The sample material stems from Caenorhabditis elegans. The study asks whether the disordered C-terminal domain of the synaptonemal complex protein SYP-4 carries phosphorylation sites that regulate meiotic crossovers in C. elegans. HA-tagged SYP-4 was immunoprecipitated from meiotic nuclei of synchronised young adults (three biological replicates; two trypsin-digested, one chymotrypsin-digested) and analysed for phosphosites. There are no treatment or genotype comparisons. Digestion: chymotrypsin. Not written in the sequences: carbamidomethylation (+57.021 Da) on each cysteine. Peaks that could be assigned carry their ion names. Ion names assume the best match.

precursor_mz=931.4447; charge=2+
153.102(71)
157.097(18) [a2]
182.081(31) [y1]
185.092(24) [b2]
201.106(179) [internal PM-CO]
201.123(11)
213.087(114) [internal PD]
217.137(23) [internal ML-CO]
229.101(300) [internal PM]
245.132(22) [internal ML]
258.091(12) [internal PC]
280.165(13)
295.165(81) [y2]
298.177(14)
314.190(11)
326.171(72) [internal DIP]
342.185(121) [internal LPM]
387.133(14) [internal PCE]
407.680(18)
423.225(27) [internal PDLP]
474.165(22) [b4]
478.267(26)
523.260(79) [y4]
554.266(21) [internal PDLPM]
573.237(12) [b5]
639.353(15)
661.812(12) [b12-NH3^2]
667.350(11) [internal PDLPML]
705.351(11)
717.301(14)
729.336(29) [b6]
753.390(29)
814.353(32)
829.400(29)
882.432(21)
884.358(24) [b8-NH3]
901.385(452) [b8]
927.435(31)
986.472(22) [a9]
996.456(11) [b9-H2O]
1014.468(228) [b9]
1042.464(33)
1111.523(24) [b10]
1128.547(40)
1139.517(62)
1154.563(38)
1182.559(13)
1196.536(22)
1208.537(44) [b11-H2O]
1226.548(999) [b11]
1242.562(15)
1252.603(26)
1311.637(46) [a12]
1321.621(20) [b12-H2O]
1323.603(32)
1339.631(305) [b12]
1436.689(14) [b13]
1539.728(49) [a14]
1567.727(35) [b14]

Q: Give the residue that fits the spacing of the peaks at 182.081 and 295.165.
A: The distance between the peaks is 113.084, which fits the residue mass of leucine or isoleucine (L/I), 113.084.

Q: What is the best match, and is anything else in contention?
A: SPCEVRGDIPDLPMLY
How sure: 0.99
Also possible: none found

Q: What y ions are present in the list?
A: y1, y2 and y4.

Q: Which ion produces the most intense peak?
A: The signal at m/z 1226.548 is annotated b11: the first 11 residues (SPCEVRGDIPD), charge 1+.

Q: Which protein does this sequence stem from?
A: Mitochondrial-processing peptidase subunit beta (mppb-1, Q23295), residues 250 to 265.

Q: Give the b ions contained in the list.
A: b2, b4, b5, b6, b8, b9, b10, b11, b12, b13 and b14.